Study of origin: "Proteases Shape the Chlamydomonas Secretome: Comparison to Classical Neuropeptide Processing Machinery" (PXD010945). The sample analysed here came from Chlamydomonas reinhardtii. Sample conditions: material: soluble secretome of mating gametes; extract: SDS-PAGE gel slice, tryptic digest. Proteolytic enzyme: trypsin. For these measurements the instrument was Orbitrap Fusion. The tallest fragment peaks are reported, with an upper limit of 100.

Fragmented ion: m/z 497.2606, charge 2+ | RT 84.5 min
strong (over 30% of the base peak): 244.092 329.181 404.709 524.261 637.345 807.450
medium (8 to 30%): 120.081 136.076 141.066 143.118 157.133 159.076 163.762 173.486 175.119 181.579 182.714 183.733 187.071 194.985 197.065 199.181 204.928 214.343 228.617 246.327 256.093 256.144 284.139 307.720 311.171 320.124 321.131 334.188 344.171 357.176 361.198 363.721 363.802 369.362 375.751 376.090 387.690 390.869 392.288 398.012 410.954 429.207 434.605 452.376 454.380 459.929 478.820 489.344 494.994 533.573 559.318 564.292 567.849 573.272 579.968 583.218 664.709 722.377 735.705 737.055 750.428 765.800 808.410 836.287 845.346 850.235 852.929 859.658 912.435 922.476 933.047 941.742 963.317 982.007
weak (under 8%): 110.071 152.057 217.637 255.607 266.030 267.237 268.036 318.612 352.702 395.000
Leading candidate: ADGLIYWR (prob. 99%)
Error: -1.3 ppm | Explained intensity: 37% | Backbone bonds with an ion: 7 of 7 | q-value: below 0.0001 | Protein: Fe-S metabolism associated domain-containing protein (CHLRE_06g309717v5, A0A2K3DRL8) | Position in protein: 111-118 | Protein's organism: Chlamydomonas reinhardtii
Marked peaks: imm Y 136.076 | a2 159.076 | y1 175.119 | b2 187.071 | b3 244.092 | a4 329.181 | y2-NH3 344.171 | b4 357.176 | y2 361.198 | y3 524.261 | y4 637.345 | y5 750.428 | y6 807.450 | y7 922.476